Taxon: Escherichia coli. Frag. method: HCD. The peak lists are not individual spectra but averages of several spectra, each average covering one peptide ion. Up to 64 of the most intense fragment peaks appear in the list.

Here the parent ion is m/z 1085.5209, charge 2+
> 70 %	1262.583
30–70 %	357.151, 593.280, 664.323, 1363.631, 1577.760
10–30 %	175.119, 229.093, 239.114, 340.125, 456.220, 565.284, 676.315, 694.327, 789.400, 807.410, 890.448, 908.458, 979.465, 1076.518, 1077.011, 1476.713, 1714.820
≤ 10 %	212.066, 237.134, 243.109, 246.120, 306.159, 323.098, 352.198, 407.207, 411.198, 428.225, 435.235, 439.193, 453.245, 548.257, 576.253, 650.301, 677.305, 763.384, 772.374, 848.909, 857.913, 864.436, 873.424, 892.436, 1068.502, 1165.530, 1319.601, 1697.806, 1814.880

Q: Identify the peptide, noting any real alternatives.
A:
  NNQVHTLTPGESLDAWTMR: 99%

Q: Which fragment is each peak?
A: y1 175.119; b2-17 212.066; b2 229.093; internal-VH 237.134; internal-HT 239.114; internal-NQ 243.109; y2 306.159; b3-17 340.125; internal-HTL 352.198; b3 357.151; y3 407.207; a4 428.225; b4-17 439.193; internal-HTLT 453.245; b4 456.220; a5 565.284; b5-17 576.253; b5 593.280; y5 664.323; b6-18 676.315; b6-17 677.305; b6 694.327; b7 807.410; y15-18^2+ 848.909; y15^2+ 857.913; b16-18^2+ 873.424; b8-18 890.448; y7 892.436; b8 908.458; y8 979.465; precursor-18^2+ 1076.518; precursor-17^2+ 1077.011; y10 1165.530; y11 1262.583; y12 1363.631; y13 1476.713; b15 1577.760; y15-17 1697.806; y15 1714.820

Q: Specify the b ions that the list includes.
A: b2, b3, b4, b5, b6, b7, b8 and b15.

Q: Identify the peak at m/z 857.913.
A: m/z 857.913 is assigned as y15^2+, that is, the last 15 residues (HTLTPGESLDAWTMR), charge 2+.

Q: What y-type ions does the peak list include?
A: y1, y2, y3, y5, y7, y8, y10, y11, y12, y13 and y15.